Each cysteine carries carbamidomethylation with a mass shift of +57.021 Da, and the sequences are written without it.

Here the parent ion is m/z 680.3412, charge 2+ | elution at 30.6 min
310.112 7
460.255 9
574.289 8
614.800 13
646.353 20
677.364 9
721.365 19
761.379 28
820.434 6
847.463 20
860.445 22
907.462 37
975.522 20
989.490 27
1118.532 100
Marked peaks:
- 460.255: y4
- 646.353: y6
- 761.379: y7
- 860.445: y8
- 989.490: y9
- 1118.532: y10
- 614.800: y11-18^2+
Best match: LQEEVDSVIGDR - 99%
Modifications: none; Molecular formula: C56H94N16O23; Theoretical neutral mass: 1358.6678 Da; Precursor error: +0.1 ppm; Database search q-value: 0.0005

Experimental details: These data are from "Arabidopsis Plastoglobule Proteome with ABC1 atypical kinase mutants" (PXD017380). The sample comes from Arabidopsis thaliana. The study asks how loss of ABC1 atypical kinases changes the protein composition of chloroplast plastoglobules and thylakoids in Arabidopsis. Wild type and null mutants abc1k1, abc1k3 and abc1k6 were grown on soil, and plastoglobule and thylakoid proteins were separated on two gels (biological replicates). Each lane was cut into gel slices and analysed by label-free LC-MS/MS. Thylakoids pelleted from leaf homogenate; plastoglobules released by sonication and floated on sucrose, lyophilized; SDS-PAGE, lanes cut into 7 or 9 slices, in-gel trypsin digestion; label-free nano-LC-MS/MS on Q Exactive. Sample details: strain: Col-0; time: 2.5 weeks growth; medium: soil, 16 hour photoperiod. The protease used was trypsin. For these measurements the instrument was Q Exactive.